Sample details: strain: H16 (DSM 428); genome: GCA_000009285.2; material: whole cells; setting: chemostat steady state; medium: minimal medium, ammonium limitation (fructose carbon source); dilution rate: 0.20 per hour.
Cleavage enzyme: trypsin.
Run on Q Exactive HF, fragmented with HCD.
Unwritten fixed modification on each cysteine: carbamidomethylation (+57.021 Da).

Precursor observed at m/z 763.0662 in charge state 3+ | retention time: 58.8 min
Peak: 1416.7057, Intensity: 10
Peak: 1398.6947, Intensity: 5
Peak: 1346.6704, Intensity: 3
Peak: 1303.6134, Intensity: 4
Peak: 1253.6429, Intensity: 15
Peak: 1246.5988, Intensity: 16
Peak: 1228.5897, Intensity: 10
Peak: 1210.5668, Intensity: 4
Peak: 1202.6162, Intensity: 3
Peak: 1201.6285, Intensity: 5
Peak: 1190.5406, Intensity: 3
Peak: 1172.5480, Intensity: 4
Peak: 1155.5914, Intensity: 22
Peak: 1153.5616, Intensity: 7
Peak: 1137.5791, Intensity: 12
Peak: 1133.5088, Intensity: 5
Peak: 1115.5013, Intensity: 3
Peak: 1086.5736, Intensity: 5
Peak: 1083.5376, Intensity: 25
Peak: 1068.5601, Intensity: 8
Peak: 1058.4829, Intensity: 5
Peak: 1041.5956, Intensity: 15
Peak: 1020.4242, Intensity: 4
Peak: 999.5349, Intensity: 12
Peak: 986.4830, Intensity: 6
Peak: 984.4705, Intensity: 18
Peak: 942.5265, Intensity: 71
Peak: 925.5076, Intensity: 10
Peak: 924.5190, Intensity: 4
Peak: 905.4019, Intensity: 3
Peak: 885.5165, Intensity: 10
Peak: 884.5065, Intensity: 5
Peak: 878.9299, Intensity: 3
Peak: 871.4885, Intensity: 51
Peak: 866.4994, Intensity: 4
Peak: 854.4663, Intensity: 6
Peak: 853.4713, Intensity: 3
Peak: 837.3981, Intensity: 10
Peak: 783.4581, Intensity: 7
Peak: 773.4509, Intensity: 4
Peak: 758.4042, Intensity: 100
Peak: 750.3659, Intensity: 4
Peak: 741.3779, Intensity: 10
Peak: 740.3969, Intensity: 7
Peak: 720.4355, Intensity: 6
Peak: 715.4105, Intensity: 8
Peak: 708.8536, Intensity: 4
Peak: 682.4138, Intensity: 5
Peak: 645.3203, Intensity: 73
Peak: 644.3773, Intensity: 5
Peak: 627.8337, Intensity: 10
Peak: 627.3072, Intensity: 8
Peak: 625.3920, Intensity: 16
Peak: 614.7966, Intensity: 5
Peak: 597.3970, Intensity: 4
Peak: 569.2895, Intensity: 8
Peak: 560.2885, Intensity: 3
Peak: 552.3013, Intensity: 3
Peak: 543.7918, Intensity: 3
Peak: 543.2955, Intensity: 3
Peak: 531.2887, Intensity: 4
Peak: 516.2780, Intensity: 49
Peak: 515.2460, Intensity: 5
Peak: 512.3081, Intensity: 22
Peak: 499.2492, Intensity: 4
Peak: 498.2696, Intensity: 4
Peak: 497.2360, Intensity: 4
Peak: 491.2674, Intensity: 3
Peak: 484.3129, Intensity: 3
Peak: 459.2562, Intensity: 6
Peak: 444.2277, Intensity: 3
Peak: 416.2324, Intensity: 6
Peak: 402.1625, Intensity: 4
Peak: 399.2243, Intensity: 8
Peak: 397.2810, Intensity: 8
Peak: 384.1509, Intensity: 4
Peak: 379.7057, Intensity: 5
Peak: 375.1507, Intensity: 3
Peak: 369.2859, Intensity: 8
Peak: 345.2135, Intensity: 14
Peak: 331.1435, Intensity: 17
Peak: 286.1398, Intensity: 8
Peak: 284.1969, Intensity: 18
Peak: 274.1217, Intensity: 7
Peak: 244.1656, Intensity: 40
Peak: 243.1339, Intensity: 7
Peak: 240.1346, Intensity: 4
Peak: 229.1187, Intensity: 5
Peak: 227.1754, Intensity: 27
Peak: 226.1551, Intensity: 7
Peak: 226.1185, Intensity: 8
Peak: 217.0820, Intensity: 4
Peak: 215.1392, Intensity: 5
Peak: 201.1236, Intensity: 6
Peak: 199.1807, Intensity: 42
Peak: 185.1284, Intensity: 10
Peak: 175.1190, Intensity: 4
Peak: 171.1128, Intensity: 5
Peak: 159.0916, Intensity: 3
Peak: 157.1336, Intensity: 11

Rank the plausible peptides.
IIGIDLGTTN[Deamidated]SCVAILEGNTPK, probability 99%

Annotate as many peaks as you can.
157.13 (AI-CO internal); 171.11 (IG internal); 185.13 (AI internal); 199.18 (a(2)); 201.12 (ID-CO internal); 215.14 (LE-CO internal); 217.08 (TN[Deamidated] internal); 226.16 (y(2)-H2O); 227.18 (b(2)); 229.12 (ID internal); 243.13 (LE internal); 244.17 (y(2)); 284.20 (b(3)); 286.14 (GID internal); 331.14 (CVA internal); 345.21 (y(3)); 369.29 (a(4)); 375.15 (GTTN[Deamidated] internal); 379.71 (y(7)++); 397.28 (b(4)); 399.22 (IGID internal); 402.16 (EGNT internal); 444.23 (CVAI internal); 459.26 (y(4)); 484.31 (a(5)); 498.27 (y(5)-H2O); 499.25 (y(5)-NH3); 512.31 (b(5)); 516.28 (y(5)); 597.40 (a(6)); 625.39 (b(6)); 627.31 (y(6)-H2O); 645.32 (y(6)); 682.41 (b(7)); 740.40 (y(7)-H2O); 741.38 (y(7)-NH3); 758.40 (y(7)); 783.46 (b(8)); 853.47 (y(8)-H2O); 854.47 (y(8)-NH3); 866.50 (b(9)-H2O); 871.49 (y(8)); 884.51 (b(9)); 924.52 (y(9)-H2O); 925.51 (y(9)-NH3); 942.53 (y(9)); 999.53 (b(10)); 1041.60 (y(10)); 1068.56 (b(11)-H2O); 1086.57 (b(11)); 1201.63 (y(11)); 1228.59 (b(12)-H2O); 1246.60 (b(12)); 1398.69 (b(14)-H2O); 1416.71 (b(14))

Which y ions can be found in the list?
y2, y3, y4, y5, y6, y7, y8, y9, y10 and y11.

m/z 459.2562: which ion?
m/z 459.2562 = y(4); the last 4 residues (NTPK), charge 1+.

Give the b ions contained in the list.
b2, b3, b4, b5, b6, b7, b8, b9, b10, b11, b12 and b14.

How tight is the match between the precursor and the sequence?
Theoretical m/z = 763.0665, thus error = -0.4 ppm.